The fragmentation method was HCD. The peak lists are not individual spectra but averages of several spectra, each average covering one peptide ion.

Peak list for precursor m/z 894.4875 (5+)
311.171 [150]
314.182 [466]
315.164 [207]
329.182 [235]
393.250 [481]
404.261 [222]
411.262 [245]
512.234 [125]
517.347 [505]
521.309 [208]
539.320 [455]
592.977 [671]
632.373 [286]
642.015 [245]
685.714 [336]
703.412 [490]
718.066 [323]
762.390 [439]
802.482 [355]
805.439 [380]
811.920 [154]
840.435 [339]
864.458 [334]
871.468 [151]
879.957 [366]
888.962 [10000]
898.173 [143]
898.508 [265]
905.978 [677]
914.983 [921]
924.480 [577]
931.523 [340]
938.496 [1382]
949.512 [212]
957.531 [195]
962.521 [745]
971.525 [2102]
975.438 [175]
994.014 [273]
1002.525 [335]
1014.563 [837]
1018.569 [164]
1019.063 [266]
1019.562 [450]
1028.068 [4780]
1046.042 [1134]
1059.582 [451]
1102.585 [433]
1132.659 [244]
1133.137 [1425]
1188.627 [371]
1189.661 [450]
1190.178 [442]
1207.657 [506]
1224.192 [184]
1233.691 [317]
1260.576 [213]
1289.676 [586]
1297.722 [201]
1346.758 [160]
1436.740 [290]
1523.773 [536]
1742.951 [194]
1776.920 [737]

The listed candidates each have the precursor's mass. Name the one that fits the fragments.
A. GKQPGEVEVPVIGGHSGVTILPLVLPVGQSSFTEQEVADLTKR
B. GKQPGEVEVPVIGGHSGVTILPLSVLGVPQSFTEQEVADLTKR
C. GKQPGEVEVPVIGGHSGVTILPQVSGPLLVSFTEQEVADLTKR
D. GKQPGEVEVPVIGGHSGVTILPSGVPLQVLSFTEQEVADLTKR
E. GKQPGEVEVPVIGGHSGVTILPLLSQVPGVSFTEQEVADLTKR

E

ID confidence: 0.99
Fragment assignments: {"404.26": "y3", "517.35": "y4", "632.37": "y5", "703.41": "y6", "802.48": "y7", "931.52": "y8", "1059.58": "y9", "1188.63": "y10", "1289.68": "y11", "1436.74": "y12", "1523.77": "y13", "762.39": "y13^2", "811.92": "y14^2", "840.44": "y15^2", "1776.92": "y16", "888.96": "y16^2", "592.98": "y16^3", "938.50": "y17^2", "1002.53": "y18^2", "1046.04": "y19^2", "1102.59": "y20^2", "1207.66": "y22^2", "805.44": "y22^3", "314.18": "b3", "924.48": "b9", "1233.69": "b12", "864.46": "b18^2", "914.98": "b19^2", "971.53": "b20^2", "1028.07": "b21^2", "685.71": "b21^3", "718.07": "b22^3", "1133.14": "b23^2", "1346.76": "b27^2", "898.17": "b27^3", "879.96": "y16-H2O^2", "994.01": "y18-NH3^2", "905.98": "b19-H2O^2", "962.52": "b20-H2O^2", "1019.06": "b21-H2O^2", "1019.56": "b21-NH3^2", "1224.19": "b25-H2O^2", "311.17": "internal LSQ-H2O", "315.16": "internal SQV", "329.18": "internal LSQ", "411.26": "internal PLLS", "512.23": "internal PGEVE", "539.32": "internal PLLSQ", "898.51": "b27^3 13C"}